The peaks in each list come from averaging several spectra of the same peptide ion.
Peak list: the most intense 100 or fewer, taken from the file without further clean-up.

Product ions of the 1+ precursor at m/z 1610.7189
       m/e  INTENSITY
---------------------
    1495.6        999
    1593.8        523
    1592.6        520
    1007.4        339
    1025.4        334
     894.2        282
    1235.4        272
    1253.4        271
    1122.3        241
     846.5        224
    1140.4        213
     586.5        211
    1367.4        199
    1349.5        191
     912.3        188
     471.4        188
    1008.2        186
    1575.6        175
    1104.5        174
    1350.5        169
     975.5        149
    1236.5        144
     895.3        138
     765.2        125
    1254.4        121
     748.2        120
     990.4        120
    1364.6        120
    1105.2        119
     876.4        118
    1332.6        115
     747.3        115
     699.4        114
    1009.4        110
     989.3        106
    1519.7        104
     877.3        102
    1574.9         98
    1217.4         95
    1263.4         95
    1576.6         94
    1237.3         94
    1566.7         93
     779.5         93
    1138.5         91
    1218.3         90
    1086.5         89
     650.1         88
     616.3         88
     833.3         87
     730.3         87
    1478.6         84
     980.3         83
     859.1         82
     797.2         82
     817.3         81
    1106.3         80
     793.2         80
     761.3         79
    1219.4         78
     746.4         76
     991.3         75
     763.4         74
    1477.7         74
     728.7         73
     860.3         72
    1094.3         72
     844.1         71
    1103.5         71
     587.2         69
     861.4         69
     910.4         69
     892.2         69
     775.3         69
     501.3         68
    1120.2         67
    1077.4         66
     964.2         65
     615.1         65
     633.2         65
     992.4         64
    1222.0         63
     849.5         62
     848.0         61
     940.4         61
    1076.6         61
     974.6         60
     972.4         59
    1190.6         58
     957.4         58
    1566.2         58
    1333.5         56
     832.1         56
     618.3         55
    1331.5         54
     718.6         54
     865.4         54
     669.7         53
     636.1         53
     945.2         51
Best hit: DMTC[+57.0215]QEFIDLNPK
ID confidence: 99%
Modified residues: carbamidomethylation on C4
Chemical formula: C68H107N17O24S2
Theoretical neutral mass: 1609.7116 Da
Backbone bonds with an ion: 8 of 12
Source protein: Acid stress chaperone HdeB (hdeB, P0AET2)
Protein positions: 36-48
Assigned peaks: y6 = 699.4, b6-H2O = 747.3, b6 = 765.2, y7 = 846.5, b7-H2O = 894.2, b7-H2O M+1 = 895.3, b7 = 912.3, y8 = 975.5, b8-H2O = 1007.4, b8 = 1025.4, y9-NH3 = 1086.5, b9 = 1140.4, b10-H2O = 1235.4, b10-H2O M+1 = 1236.5, b10 = 1253.4, b10 M+1 = 1254.4, b11-H2O = 1349.5, b11-H2O M+1 = 1350.5, y11 = 1364.6, y12-NH3 = 1478.6, y12 = 1495.6, parent-H2O = 1592.6

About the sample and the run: Sample species: Escherichia coli. How were the ions fragmented? By CID. Fragments were measured at unit resolution, so match them within 0.5 m/z.